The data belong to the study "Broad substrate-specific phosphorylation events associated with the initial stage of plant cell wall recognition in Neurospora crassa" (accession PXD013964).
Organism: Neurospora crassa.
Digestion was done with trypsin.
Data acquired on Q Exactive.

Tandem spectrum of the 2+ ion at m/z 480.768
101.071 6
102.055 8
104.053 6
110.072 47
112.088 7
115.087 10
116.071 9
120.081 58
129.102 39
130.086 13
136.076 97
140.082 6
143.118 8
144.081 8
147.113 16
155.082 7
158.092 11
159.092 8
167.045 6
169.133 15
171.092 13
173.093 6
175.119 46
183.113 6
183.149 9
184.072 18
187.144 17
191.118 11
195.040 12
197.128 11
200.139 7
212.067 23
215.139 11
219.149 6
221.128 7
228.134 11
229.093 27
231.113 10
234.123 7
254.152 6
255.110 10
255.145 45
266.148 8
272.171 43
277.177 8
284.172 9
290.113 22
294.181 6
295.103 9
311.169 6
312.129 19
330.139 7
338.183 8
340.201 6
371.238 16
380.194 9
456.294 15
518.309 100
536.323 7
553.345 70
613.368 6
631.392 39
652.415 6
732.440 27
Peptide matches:
#1 NNTIFVPR 99%
Modifications: none | Elemental formula: C43H69N13O12 | Theoretical neutral mass: 959.5189 Da | Share of listed intensity explained: 45% | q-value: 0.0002 | Organism: Neurospora crassa | Observed mass: 959.521 Da
Fragment annotation:
112.088: imm. R-17
120.081: imm. F
158.092: y1-17
169.133: VP-28 internal
175.119: y1
187.144: TI-28 internal
197.128: VP internal
212.067: b2-17
215.139: TI internal
229.093: b2
255.145: y2-17
272.171: y2
312.129: b3-18
330.139: b3
371.238: y3
518.309: y4
631.392: y5
732.440: y6